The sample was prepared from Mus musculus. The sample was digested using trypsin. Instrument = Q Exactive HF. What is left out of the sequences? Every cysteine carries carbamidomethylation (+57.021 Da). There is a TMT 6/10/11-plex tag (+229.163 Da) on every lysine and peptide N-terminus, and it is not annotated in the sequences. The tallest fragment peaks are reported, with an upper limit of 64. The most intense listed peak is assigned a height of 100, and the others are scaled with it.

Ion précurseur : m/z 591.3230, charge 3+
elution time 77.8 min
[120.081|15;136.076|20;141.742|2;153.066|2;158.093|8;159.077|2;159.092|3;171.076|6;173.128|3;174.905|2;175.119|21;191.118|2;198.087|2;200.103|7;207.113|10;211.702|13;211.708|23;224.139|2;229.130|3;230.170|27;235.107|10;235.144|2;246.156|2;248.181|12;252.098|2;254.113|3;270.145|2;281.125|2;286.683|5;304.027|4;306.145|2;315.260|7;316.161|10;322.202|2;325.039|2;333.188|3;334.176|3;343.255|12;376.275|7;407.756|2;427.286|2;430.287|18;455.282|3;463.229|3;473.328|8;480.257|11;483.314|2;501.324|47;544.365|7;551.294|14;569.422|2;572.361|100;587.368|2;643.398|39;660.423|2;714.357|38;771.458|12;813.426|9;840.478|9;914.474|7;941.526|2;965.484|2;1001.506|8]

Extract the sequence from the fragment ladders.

Precursor at m/z 591.3230 and 3+, hence neutral mass 1770.947 Da.

Take water plus a proton (19.018) as the start and read the y series from the C-terminus:
y1 175.119: +156.101 = R
y2 246.156: +71.037 = A
y3 333.188: +87.032 = S
y4 480.257: +147.069 = F
y5 551.294: +71.037 = A
y6 714.357: +163.063 = Y
y7 813.426: +99.069 = V
y8 914.474: +101.048 = T
y9 1001.506: +87.032 = S
Between the last y ion and the whole peptide (MH+): 770.45 = a gap that this step does not resolve

We read the b series from the N-terminus, starting from a proton (1.007):
b1 343.255: +342.248 = L/I with the terminal +229.16
b2 430.287: +87.032 = S
b3 501.324: +71.037 = A
b4 572.361: +71.037 = A
b5 643.398: +71.037 = A
b6 771.458: +128.060 = Q

The matching sequence is LSAAAQSTVYAFSAR, which has a calculated mass of 1770.947 Da. The steps do not tell L from I, so the letters chosen there are not shown by the ladders.

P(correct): 0.99
Peak assignments: 572.361 (b4) | 501.324 (b3) | 643.398 (b5) | 714.357 (y6) | 230.170 (tag ion) | 175.119 (y1) | 136.076 (immonium Y) | 430.287 (b2) | 120.081 (immonium F) | 551.294 (y5) | 343.255 (b1) | 771.458 (b6) | 480.257 (y4) | 316.161 (y3-NH3) | 235.107 (internal-YA) | 207.113 (internal-YA-CO) | 813.426 (y7) | 840.478 (b7-H2O) | 1001.506 (y9) | 158.093 (y1-NH3) | 473.328 (a3) | 544.365 (a4) | 315.260 (a1) | 200.103 (internal-AQ) | 914.474 (y8) | 333.188 (y3) | 463.229 (y4-NH3) | 334.176 (internal-VYA) | 229.130 (y2-NH3) | 941.526 (b8-H2O) | 246.156 (y2) | 483.314 (b3-H2O) | 306.145 (internal-AFS) | 159.077 (internal-SA)